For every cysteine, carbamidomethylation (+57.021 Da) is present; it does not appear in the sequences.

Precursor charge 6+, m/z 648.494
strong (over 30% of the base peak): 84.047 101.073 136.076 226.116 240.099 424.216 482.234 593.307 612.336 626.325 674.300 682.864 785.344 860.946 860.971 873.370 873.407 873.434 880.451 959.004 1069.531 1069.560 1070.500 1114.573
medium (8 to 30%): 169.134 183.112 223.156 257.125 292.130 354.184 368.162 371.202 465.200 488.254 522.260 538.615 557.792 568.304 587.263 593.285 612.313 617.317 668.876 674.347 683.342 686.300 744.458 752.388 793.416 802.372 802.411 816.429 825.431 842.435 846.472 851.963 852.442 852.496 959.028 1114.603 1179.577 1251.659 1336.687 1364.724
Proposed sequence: RPLEQQQPHHIPTSAPVYQQPQQQPVAQSYGGYK [0.90]
Mods: none
Elemental formula: C173H261N51O52
Calculated monoisotopic mass: 3884.9347 Da
Matched intensity: 50%
Cleavages seen: 11 of 33
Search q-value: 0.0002
Taxon: Homo sapiens
Precursor neutral mass: 3884.920 Da
Residues whose order the peaks leave open: R1-Q7, P8-H9, P12-S14, P16-V17, Y18-Q24, P25-V26, Q28-Y30, G31-K34
Fragment annotation: 136.08 [imm(Y)] | 226.12 [QP internal] | 257.13 [QQ internal] | 292.13 [YQ internal] | 424.22 [y4] | 482.23 [QQQP internal] | 557.79 [b9++] | 617.32 [b10-H2O++] | 626.33 [b10++] | 674.35 [b11-NH3++] | 682.86 [b11++] | 785.34 [y7-NH3] | 802.37 [y7] | 816.43 [b14-H2O++] | 825.43 [b14++] | 852.44 [b15-NH3++] | 860.95 [b15++] | 873.41 [y8] | 880.45 [b7] | 959.00 [b17++] | 1069.53 [y10] | 1114.57 [b9] | 1179.58 [y11-H2O] | 1336.69 [b23-NH3++] | 1364.72 [b11]

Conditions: Organism: Homo sapiens. Digested with trypsin. The mass spectrometer was TripleTOF 5600.